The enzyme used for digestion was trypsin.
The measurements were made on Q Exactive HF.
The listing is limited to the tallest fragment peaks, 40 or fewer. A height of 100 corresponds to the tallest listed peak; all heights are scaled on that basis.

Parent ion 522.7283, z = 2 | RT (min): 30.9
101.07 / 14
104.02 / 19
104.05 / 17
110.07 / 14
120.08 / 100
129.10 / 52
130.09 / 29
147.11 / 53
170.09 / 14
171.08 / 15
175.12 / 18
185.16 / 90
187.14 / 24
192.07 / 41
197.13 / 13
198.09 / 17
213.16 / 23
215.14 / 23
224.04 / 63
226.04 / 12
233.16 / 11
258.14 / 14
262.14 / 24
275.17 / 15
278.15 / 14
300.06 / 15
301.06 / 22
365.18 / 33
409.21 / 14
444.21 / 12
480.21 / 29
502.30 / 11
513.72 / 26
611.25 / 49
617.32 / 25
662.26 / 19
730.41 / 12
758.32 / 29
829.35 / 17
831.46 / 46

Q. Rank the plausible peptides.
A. QSAFMDSMK (0.99)

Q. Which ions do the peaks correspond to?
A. 147.11 -> y1 | 278.15 -> y2 | 365.18 -> y3 | 480.21 -> y4 | 611.25 -> y5 | 758.32 -> y6 | 829.35 -> y7 | 129.10 -> y1-H2O | 130.09 -> y1-NH3 | 198.09 -> b2-H2O | 662.26 -> b6-H2O | 101.07 -> a1 | 513.72 -> precursor-H2O(2+) | 104.05 -> M immonium | 120.08 -> F immonium
Likely also present: LVTIDNIQK, charge 2, m/z 522.31; its peaks: 213.16 -> b2 | 275.17 -> y2 | 502.30 -> y4 | 617.32 -> y5 | 730.41 -> y6 | 831.46 -> y7